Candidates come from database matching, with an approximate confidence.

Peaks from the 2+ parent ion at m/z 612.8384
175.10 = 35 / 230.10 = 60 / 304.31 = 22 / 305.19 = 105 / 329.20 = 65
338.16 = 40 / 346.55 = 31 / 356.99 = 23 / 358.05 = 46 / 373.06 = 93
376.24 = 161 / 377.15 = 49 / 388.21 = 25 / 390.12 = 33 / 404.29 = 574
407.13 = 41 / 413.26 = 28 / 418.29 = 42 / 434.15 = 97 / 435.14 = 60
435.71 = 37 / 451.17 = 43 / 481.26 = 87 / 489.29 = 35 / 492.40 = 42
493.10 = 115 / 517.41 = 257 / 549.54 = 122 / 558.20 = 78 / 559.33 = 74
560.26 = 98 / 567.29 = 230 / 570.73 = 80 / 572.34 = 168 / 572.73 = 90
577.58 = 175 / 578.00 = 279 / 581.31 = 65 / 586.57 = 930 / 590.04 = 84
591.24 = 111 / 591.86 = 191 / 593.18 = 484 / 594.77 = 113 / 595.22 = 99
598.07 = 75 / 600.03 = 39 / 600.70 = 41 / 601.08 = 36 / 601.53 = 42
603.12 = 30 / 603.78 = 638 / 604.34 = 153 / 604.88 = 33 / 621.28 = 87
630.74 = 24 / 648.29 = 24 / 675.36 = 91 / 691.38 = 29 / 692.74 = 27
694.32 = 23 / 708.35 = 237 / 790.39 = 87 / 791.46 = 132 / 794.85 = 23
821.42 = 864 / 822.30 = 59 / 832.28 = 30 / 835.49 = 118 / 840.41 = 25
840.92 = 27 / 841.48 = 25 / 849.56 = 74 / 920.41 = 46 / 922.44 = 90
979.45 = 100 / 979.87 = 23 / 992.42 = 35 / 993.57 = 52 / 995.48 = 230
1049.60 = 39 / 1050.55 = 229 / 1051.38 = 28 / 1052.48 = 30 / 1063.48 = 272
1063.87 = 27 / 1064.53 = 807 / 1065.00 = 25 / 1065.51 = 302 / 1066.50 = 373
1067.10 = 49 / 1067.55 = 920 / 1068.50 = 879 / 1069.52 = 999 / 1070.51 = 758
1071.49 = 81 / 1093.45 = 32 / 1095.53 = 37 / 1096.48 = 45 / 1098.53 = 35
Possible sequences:
#1 [TMTpro]-VLSAC[Carbamidomethyl]SGAR, 99%
Mods: a TMTpro tag on the N-terminus and carbamidomethylation on C5; Precursor mass error: +0.4 ppm; Explained intensity: 24%; Backbone bonds with an ion: 8 of 8; Protein match: Molybdopterin-guanine dinucleotide biosynthesis protein MobA (KY5_4123, A0A291QBQ7); Species: Streptomyces formicae; Observed mass: 1223.662 Da; Order taken from the database: none
Labelled peaks:
mz,ion
821.42,y8
603.78,precursor-H2O²⁺
404.29,b1
517.41,b2
708.35,y7
1050.55,b8
376.24,a1
835.49,b5
979.45,b7
675.36,b4
922.44,b6
621.28,y6
822.30,y8 M+1
489.29,a2
175.10,y1
691.38,y7-NH3
1051.38,b8 M+1

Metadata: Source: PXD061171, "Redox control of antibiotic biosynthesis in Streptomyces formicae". Species of origin: Streptomyces formicae. The sample: material: whole-cell biomass; medium: SFM agar; time: 5 days growth. Peptides were generated by digestion with trypsin. The fragmentation method was CID, and the measurements were made on Orbitrap Eclipse. Fragment m/z values are accurate only to about 0.5.